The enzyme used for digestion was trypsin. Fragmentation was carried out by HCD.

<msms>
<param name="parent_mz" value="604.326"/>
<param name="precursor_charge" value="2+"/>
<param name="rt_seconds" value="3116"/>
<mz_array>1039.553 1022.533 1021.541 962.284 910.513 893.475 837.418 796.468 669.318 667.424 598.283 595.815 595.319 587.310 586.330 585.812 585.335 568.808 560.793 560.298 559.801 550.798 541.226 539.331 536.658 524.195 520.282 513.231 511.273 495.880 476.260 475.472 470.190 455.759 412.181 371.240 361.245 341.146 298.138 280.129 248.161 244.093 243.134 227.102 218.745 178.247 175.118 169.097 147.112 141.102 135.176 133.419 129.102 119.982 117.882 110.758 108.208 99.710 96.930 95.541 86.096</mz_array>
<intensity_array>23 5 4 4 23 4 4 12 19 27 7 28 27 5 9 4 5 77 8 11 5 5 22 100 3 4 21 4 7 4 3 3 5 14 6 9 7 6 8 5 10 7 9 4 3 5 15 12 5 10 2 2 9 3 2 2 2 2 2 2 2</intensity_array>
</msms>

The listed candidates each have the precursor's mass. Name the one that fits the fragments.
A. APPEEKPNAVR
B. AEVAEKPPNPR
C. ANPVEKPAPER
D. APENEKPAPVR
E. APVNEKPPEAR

It's D: APENEKPAPVR. Looking at matched b and y ions, we get 5 for A, 2 for B, 2 for C, 16 for D and 5 for E.

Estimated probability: 0.99
Ions assigned: [(539.331, "y5+"), (568.808, "y10++"), (595.815, "prec-NH3++"), (667.424, "y6+"), (595.319, "prec-H2O++"), (1039.553, "y9+"), (910.513, "y8+"), (541.226, "b5+"), (520.282, "y9++"), (669.318, "b6+"), (175.118, "y1+"), (455.759, "y8++"), (796.468, "y7+"), (169.097, "b2+"), (560.298, "y10-NH3++"), (141.102, "a2+"), (371.240, "y3+"), (298.138, "b3+"), (598.283, "int. PENEK"), (511.273, "y9-H2O++"), (244.093, "int. EN"), (341.146, "int. PEN"), (412.181, "b4+"), (470.190, "int. PENE"), (1022.533, "y9-NH3+"), (280.129, "b3-H2O+"), (559.801, "y10-H2O++"), (1021.541, "y9-H2O+"), (227.102, "int. PE"), (837.418, "b8+"), (513.231, "a5+"), (893.475, "y8-NH3+"), (524.195, "b5-NH3+")]